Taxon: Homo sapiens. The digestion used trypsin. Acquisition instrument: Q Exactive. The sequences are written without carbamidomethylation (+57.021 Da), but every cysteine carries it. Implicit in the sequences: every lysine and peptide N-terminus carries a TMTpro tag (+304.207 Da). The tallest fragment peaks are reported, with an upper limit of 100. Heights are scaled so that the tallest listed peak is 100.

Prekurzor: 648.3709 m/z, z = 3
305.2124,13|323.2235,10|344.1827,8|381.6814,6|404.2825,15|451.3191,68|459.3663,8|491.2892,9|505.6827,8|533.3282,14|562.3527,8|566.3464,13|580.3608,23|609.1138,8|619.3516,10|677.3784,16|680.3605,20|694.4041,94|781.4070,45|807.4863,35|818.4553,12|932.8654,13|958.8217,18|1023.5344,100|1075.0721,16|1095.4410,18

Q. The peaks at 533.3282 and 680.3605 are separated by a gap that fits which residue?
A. Delta = 147.0323; match: methionine (M) with oxidation (residue mass 147.0354).

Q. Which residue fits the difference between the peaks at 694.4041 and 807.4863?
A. The residue mass of leucine or isoleucine (L/I) is 113.0841, which matches the gap of 113.0822.

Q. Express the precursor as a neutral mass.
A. Taking the proton mass 1.00728 off the m/z and then multiplying by 3 gives 1942.091 Da.

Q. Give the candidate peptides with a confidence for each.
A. VEM(+15.99)TLEILNEK (prob. 99%)

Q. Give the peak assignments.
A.
- y1, 451.32
- y2, 580.36
- y3, 694.40
- y4, 807.49
- b1, 404.28
- b2, 533.33
- b3, 680.36
- b4, 781.41
- b6, 1023.53
- y2-18, 562.35
- y3-17, 677.38
- internal TLE, 344.18
- whole tag, 305.21

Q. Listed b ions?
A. b1, b2, b3, b4 and b6.

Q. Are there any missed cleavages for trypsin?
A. None present.